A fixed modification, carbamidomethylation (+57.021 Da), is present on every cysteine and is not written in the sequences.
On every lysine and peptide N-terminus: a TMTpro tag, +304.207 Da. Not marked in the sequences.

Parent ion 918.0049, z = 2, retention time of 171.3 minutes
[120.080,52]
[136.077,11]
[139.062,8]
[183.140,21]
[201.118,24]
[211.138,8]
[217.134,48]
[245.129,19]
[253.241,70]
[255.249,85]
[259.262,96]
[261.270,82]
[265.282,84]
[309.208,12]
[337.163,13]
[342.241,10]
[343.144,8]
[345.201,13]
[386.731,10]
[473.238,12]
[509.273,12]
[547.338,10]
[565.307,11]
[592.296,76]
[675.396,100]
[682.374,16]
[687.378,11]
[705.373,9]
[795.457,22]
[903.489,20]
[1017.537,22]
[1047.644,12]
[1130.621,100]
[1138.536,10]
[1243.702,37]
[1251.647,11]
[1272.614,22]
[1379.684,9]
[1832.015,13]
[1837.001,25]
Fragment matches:
| m/z | ion |
|---|---|
| 592.296 | y5 |
| 705.373 | y6 |
| 547.338 | b2 |
| 675.396 | b3 |
| 903.489 | b5 |
| 1017.537 | b6 |
| 1130.621 | b7 |
| 1243.702 | b8 |
| 687.378 | y6-H2O |
| 343.144 | PMN internal |
| 473.238 | PFVE internal |
| 120.080 | imm(F) |
Top hit: LEQPMNLIPFVET (prob. 0.99)
Molecular formula: C78[13C]7H136N16[15N]2O24S
Intensity explained: 37%
Cleavages seen: 6 of 12
Termini: one end was not made by the enzyme
Stretches of unproven order: L1-E2, P4-M5, P9-T13

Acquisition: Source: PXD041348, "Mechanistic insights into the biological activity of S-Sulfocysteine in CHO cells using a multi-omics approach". The biological source of the sample is Cricetulus griseus. Recorded for this sample: run type: fraction series; strain: CHO-K1 GS; material: cells; extract: tryptic peptides, high pH reversed-phase fraction; fraction: fraction 3. Proteolysis: trypsin. Mass spectrometer used: timsTOF Pro.